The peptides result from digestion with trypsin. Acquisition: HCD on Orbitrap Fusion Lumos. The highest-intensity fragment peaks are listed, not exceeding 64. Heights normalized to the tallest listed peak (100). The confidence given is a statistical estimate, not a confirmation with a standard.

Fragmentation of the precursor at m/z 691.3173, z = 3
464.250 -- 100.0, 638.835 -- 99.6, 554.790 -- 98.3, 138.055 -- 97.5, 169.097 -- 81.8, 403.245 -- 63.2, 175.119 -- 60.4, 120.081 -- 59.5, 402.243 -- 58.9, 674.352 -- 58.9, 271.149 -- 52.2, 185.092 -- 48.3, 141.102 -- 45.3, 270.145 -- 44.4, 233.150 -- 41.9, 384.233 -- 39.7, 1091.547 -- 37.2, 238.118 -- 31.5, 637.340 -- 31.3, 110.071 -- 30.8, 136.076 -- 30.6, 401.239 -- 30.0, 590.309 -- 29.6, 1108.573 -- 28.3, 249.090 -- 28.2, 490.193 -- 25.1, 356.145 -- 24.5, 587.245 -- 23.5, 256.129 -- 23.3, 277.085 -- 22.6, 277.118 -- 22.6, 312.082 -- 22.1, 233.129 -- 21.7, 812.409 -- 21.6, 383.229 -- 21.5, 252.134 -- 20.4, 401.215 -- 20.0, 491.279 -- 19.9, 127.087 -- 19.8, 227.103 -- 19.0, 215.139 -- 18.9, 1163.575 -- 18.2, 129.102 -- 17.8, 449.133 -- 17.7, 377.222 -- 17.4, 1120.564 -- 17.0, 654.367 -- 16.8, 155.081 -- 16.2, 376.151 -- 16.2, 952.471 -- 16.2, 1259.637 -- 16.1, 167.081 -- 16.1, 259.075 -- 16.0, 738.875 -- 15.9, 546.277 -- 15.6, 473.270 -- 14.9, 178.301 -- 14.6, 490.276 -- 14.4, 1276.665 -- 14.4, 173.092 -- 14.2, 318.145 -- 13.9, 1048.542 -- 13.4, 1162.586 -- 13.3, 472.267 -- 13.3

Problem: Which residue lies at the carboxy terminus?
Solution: Arginine, symbol R.

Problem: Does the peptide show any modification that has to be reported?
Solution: Affirmative: oxidation on M1.

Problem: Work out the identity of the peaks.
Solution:
175.12	y1 +R
401.22	y3 +PE
654.37	y5 +PR
377.22	y6 2+ +V
1108.57	y9 +PEE
554.79	y9 2+
590.31	y10 2+ +A
1276.67	y11 +P
638.84	y11 2+
674.35	y12 2+ +A
738.88	y13 2+ +E
812.41	y14 2+ +F
277.09	b2 +M[+15.9949]E
449.13	b4 +GD
637.34	y5-NH3
1091.55	y9-NH3
546.28	y9-NH3 2+
1162.59	y10-NH3
1259.64	y11-NH3
259.08	b2-H2O
249.09	a2
356.15	int(PEE)
120.08	imm(F)

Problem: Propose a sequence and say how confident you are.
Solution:
1) M[+15.9949]EGDFEAPAPEEVPRPER (prob. 0.99)

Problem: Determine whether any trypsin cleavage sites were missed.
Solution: No missed sites.

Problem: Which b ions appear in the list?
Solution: b2 and b4.

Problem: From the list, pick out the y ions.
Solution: y1, y3, y5, y6, y9, y10, y11, y12, y13 and y14.